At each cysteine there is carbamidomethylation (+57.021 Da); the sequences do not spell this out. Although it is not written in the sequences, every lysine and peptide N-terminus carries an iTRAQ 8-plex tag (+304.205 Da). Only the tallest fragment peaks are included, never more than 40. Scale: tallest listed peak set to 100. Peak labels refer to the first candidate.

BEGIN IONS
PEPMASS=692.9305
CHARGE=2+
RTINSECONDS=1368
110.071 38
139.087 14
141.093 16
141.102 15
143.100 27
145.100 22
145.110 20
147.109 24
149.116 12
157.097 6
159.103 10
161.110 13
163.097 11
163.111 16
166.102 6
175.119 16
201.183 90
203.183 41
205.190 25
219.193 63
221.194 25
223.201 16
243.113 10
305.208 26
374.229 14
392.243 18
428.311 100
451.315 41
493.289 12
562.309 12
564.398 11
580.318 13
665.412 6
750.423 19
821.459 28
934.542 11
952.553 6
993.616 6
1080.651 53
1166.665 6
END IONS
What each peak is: y1 +K = 451.32 | y2 +I = 564.40 | y7 = 993.62 | b1 +S = 392.24 | b2 +T = 493.29 | b3 +S = 580.32 | b5 +LG = 750.42 | b6 +A = 821.46 | b7 +I = 934.54 | b3-18 = 562.31 | whole tag = 305.21
Peptide matches:
- STSLGAIK: toss-up, 50%
- STSLGALK: toss-up, 50%
Observed mass: 1383.846 Da

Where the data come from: Organism of origin: Prorocentrum donghaiense. Experimental condition: material: cells; medium: K medium in filtered seawater (30 psu); itraq mix: 19, 22, 25 and 28 °C, two biological replicates each. Proteins were cut into peptides with trypsin. Acquisition details: instrument Q Exactive, fragmentation HCD.